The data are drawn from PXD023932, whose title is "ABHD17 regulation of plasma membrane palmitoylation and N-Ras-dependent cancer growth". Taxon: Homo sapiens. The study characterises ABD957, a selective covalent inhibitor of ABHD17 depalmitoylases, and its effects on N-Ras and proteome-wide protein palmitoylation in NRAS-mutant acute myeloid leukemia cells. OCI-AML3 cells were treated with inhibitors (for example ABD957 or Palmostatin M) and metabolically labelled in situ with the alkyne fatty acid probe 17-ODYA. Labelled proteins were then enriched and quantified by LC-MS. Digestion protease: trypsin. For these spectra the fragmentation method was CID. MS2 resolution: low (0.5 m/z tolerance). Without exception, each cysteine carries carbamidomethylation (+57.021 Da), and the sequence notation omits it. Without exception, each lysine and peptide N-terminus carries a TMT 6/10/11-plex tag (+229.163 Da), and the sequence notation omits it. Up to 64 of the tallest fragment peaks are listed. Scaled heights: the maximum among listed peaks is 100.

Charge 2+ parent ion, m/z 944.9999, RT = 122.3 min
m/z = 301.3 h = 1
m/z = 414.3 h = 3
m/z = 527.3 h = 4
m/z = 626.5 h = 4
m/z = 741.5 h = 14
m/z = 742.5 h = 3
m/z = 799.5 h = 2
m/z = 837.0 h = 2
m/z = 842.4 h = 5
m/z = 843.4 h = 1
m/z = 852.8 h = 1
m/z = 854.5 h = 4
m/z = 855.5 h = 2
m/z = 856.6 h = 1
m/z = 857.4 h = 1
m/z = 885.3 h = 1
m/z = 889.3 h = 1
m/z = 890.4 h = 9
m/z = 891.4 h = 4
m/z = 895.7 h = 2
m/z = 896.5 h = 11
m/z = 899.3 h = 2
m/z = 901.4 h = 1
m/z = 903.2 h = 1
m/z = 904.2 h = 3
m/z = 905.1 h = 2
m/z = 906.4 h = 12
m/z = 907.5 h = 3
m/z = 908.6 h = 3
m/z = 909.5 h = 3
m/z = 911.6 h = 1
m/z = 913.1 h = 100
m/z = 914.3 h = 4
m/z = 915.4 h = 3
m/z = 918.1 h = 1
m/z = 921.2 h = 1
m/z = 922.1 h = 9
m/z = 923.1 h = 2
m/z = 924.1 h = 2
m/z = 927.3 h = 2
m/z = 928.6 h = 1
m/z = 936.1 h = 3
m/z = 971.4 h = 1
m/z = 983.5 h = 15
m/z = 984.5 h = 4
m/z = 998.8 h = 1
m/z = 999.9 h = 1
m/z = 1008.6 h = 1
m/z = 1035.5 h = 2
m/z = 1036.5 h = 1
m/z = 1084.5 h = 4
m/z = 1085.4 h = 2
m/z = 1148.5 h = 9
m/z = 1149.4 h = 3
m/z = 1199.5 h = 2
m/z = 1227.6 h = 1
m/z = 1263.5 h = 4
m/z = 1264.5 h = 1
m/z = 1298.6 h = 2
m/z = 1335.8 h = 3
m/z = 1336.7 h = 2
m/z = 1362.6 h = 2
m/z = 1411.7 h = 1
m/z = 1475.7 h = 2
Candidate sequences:
1. AILVDLEPGTM(+15.99)DS(+27.99)VR (confidence 45%)
2. AILVDLEPGT(+27.99)M(+15.99)DSVR (confidence 35%)
3. none of these (confidence 20%)
Too few site-determining ions to place the modification firmly.
Observed mass: 1887.985 Da
Peaks accounted for, taking the likeliest candidate: 414.3 = b2 | 527.3 = b3 | 626.5 = b4 | 741.5 = b5 | 742.5 = b5+i | 854.5 = b6 | 855.5 = b6+i | 906.4 = y8 | 907.5 = y8+i | 936.1 = precursor-H2O^2 | 983.5 = b7 | 984.5 = b7+i | 1035.5 = y9 | 1036.5 = y9+i | 1148.5 = y10 | 1149.4 = y10+i | 1263.5 = y11 | 1264.5 = y11+i | 1362.6 = y12